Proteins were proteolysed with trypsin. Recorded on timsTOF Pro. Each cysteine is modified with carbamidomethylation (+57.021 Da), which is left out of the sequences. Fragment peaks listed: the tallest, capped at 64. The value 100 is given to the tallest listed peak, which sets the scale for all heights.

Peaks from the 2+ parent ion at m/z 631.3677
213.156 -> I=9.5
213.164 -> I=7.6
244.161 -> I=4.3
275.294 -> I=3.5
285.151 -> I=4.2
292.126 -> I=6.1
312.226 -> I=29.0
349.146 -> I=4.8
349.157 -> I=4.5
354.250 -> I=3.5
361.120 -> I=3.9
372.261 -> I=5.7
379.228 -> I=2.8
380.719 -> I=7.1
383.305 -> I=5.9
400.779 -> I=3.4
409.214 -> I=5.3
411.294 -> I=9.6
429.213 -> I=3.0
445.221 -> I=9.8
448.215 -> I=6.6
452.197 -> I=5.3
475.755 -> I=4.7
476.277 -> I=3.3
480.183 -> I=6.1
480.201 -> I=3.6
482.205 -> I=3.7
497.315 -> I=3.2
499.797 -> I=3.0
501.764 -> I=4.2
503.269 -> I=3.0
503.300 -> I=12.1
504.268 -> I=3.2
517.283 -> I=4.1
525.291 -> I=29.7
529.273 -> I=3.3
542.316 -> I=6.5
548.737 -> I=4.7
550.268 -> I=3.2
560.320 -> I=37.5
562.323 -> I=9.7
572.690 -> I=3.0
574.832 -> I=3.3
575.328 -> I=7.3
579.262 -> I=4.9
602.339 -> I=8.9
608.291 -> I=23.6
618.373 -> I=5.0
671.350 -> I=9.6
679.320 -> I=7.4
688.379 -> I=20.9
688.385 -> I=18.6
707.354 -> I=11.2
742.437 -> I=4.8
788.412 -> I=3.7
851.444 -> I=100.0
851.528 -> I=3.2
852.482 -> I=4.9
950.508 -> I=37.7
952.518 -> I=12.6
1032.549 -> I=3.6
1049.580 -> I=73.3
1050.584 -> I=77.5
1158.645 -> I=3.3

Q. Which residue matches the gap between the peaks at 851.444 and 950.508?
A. The difference is 99.064, which corresponds to valine (V), residue mass 99.068.

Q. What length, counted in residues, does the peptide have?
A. Peptide length = 11 residues.

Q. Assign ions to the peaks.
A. b2 = 213.156; int(YQ) = 292.126; b3 = 312.226; y3-H2O = 354.250; y3 = 372.261; b4 = 411.294; int(QGMK) = 445.221; int(VYQG) = 448.215; y8++ = 475.755; y4 = 503.300; y9++ = 525.291; y5 = 560.320; y10++ = 574.832; y6-NH3 = 671.350; y6 = 688.379; y7 = 851.444; y8 = 950.508; y9-NH3 = 1032.549; y9 = 1049.580; y9 isotope = 1050.584

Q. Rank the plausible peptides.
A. LVVVYQGMKPK [0.99]